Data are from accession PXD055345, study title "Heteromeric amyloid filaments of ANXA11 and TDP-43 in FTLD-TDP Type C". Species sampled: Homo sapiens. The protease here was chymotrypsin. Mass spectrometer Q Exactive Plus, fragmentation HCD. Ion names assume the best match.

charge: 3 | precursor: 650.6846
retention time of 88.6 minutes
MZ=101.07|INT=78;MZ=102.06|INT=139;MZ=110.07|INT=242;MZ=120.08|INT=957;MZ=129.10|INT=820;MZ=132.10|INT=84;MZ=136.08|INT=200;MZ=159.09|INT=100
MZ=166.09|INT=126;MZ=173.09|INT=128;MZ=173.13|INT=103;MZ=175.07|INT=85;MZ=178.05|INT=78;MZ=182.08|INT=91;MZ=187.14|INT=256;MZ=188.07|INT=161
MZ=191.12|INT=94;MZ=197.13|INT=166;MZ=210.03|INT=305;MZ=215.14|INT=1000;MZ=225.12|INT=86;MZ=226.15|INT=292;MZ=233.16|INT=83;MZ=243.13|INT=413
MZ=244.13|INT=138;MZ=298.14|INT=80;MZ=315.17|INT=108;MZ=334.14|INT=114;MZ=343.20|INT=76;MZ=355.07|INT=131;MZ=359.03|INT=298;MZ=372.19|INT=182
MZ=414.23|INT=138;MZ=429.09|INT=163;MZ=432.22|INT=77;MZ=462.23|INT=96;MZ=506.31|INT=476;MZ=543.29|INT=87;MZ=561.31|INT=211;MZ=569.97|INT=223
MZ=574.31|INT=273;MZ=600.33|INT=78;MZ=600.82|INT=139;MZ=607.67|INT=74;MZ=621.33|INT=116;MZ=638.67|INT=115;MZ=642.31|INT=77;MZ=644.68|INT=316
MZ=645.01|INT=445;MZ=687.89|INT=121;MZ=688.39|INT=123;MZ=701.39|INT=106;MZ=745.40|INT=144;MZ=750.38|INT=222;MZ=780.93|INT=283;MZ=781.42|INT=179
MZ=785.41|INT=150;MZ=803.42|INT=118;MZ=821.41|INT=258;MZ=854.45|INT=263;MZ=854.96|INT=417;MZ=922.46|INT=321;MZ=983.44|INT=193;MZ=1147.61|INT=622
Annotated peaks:
102.06 a1
120.08 immonium F
132.10 y1
173.09 int TA
197.13 int VP
215.14 a2
225.12 b2-H2O
226.15 int PK
243.13 b2
244.13 int DK
315.17 int ADK
334.14 int FAD
343.20 int DKV
372.19 b3-H2O
414.23 int ADKV
462.23 int FADK
506.31 y4
569.97 y15+++
574.31 y10++
607.67 y16+++
621.33 y5
642.31 int PKTAEN(+0.98)
644.68 precursor-H2O+++
645.01 precursor-NH3+++
687.89 y12++
688.39 y12++ M+1
745.40 y13++
750.38 y6
780.93 y14++
785.41 b7-H2O
803.42 b7
821.41 y7
854.45 y15++
854.96 y15++ M+1
922.46 y8
1147.61 y10
Shortlist:
1. ELFADKVPKTAEN(+0.98)FRAL (very strong)
Modifications: deamidation on N13; Formula: C89H140N22O27; Calculated monoisotopic mass: 1949.0258 Da; From protein: Peptidyl-prolyl cis-trans isomerase A (PPIA, P62937); Observed mass: 1949.032 Da